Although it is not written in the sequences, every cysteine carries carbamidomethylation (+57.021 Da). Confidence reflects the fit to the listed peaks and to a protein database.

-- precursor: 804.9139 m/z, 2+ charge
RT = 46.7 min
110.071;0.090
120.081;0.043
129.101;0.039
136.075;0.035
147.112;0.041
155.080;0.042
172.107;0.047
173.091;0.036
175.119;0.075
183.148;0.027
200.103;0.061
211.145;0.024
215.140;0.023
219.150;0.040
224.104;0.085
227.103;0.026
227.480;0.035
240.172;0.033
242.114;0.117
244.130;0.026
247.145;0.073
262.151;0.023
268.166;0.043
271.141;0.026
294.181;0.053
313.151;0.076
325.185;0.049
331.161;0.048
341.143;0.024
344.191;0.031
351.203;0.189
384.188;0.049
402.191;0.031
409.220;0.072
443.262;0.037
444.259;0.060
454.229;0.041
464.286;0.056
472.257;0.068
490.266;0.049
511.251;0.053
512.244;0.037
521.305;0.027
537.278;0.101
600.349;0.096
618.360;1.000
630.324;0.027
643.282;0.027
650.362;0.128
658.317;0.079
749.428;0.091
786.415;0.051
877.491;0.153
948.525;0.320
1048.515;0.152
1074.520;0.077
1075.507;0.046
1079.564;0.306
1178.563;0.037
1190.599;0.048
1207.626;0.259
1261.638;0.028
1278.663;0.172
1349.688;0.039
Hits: {"GTTAAQMAQVLQFSR": "very strong"}
Modifications: none | Cleavages seen: 12 of 14 | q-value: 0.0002 | Protein's organism: Bos taurus | Observed mass: 1607.813 Da | Stretches of unproven order: G1-T3
Annotated peaks: 175.12 -> y1 | 262.15 -> y2 | 409.22 -> y3 | 537.28 -> y4 | 650.36 -> y5 | 749.43 -> y6 | 877.49 -> y7 | 948.53 -> y8 | 1079.56 -> y9 | 1207.63 -> y10 | 1278.66 -> y11 | 1349.69 -> y12 | 331.16 -> b4 | 1190.60 -> y10-NH3 | 1261.64 -> y11-NH3 | 242.11 -> b3-H2O | 313.15 -> b4-H2O | 384.19 -> b5-H2O | 512.24 -> b6-H2O | 643.28 -> b7-H2O | 155.08 -> int. TA-H2O | 172.11 -> int. AQ-CO | 173.09 -> int. TA | 200.10 -> int. AQ | 244.13 -> int. TAA | 271.14 -> int. AAQ | 120.08 -> imm(F)

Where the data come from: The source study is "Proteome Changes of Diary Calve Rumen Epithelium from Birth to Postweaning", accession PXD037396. The sample was sourced from Bos taurus. The sample: strain: Holstein; material: rumen epithelium. Cleaved with trypsin. MS2 spectra: HCD, acquired on Q Exactive HF.